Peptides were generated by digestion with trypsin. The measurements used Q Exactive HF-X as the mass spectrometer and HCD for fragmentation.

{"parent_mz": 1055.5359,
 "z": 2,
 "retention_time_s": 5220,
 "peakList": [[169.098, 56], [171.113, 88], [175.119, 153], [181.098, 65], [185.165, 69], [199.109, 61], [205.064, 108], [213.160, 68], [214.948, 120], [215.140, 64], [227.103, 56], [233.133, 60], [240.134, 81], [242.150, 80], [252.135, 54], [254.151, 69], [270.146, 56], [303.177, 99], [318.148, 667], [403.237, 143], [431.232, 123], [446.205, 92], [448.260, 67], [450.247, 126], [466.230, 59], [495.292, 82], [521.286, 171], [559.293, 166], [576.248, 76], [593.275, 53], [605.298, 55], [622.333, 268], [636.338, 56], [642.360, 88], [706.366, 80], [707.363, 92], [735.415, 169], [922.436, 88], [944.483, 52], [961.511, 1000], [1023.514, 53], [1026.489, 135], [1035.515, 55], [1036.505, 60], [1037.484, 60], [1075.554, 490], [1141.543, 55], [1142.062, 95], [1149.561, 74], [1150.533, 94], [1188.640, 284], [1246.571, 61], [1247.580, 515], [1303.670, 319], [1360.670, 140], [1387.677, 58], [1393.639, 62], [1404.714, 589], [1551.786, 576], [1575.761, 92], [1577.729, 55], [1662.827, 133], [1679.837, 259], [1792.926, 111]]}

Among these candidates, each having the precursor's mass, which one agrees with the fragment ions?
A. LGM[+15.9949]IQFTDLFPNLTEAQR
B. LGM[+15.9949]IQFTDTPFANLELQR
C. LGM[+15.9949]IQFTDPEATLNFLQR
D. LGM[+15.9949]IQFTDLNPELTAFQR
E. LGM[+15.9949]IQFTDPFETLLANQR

D = LGM[+15.9949]IQFTDLNPELTAFQR. Tally of matched b and y ions: 16 for A, 14 for B, 14 for C, 22 for D and 14 for E.

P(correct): 99%
Peak labels:
961.511,y8
318.148,b3
1404.714,y12
1551.786,y13
1075.554,y9
1303.670,y11
1188.640,y10
622.333,y5
1679.837,y14
521.286,y4
735.415,y6
559.293,b5
175.119,y1
403.237,a4
1662.827,y14-NH3
450.247,y3
431.232,b4
1792.926,y15
205.064,internal GM[+15.9949]
303.177,y2
446.205,internal GM[+15.9949]IQ
642.360,b6-CH4SO
922.436,b8
171.113,b2
495.292,b5-CH4SO
706.366,b6
242.150,internal IQ
1149.561,b10
254.151,b3-CH4SO
215.140,internal LT
199.109,internal PE-CO
1387.677,y12-NH3
227.103,internal PE
1035.515,b9
944.483,y8-NH3